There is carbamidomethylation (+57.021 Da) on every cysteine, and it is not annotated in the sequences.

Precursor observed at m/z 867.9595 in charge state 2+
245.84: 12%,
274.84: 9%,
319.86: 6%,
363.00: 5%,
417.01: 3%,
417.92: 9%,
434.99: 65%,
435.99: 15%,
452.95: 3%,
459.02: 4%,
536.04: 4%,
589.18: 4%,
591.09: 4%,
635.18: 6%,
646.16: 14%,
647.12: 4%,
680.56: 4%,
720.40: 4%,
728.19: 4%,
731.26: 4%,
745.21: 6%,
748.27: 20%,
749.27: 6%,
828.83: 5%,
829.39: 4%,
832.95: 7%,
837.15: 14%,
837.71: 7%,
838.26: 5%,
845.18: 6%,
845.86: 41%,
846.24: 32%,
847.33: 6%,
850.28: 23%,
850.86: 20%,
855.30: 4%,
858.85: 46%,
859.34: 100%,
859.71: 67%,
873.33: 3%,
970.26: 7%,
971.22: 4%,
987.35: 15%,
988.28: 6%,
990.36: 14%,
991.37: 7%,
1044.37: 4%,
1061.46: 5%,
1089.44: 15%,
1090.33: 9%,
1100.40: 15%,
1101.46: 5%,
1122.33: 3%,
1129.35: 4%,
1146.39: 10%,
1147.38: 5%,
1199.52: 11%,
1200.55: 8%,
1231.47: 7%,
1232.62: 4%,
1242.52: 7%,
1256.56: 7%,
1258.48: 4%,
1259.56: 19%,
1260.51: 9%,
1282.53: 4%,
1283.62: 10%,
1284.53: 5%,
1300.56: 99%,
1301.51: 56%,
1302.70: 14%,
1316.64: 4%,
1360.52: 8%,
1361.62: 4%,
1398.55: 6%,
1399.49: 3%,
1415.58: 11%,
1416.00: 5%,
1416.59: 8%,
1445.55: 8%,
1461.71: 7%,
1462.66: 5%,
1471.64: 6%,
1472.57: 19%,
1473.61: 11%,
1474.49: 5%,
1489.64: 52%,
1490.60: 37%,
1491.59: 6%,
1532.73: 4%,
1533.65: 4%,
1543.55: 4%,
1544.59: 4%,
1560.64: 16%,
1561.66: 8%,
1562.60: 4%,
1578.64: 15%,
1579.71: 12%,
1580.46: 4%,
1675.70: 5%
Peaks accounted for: 245.84 y2 +AR; 589.18 y5 +ITE; 646.16 y6 +G; 873.33 y8 +QV; 987.35 y9 +N; 1100.40 y10 +I; 1199.52 y11 +V; 1300.56 y12 +T; 1415.58 y13 +D; 1578.64 y14 +Y; 434.99 b3 +RYD; 536.04 b4 +T; 635.18 b5 +V; 748.27 b6 +I; 990.36 b8 +NQ; 1089.44 b9 +V; 1146.39 b10 +G; 1259.56 b11 +I; 1360.52 b12 +T; 1489.64 b13 +E; 1560.64 b14 +A; 459.02 y4-NH3; 728.19 y7-NH3; 855.30 y8-H2O; 970.26 y9-NH3; 1282.53 y12-H2O; 1283.62 y12-NH3; 1398.55 y13-NH3; 417.01 b3-H2O; 417.92 b3-NH3; 731.26 b6-NH3; 845.18 b7-NH3; 1129.35 b10-NH3; 1242.52 b11-NH3; 1471.64 b13-H2O; 1472.57 b13-NH3; 1543.55 b14-NH3; 1061.46 a9; 858.85 precursor-H2O++; 859.71 precursor-NH3++; 435.99 b3 isotope; 647.12 y6 isotope; 749.27 b6 isotope; 971.22 y9-NH3 isotope; 988.28 y9 isotope; 991.37 b8 isotope; 1090.33 b9 isotope; 1101.46 y10 isotope; 1147.38 b10 isotope; 1200.55 y11 isotope; 1260.51 b11 isotope; 1284.53 y12-NH3 isotope; 1301.51 y12 isotope; 1361.62 b12 isotope; 1399.49 y13-NH3 isotope; 1473.61 b13-NH3 isotope; 1490.60 b13 isotope; 1544.59 b14-NH3 isotope; 1579.71 y14 isotope
Call: RYDTVINQVGITEAR
Certainty: high, 99%
Other contenders: none in contention
Molecular formula: C74H123N23O25
Calculated mass: 1733.9060 Da
Mass error: -0.9 ppm
Explained intensity: 67%
Cleavages seen: 14 of 14
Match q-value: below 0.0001

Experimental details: The sample originates from Rhizobium cf. leguminosarum. Conditions of this sample: material: whole cell lysate; treatment: sulfoquinovose. enzyme=trypsin. The instrument was LTQ Orbitrap Elite, and the fragmentation method was CID. MS2 resolution: low (0.5 m/z tolerance).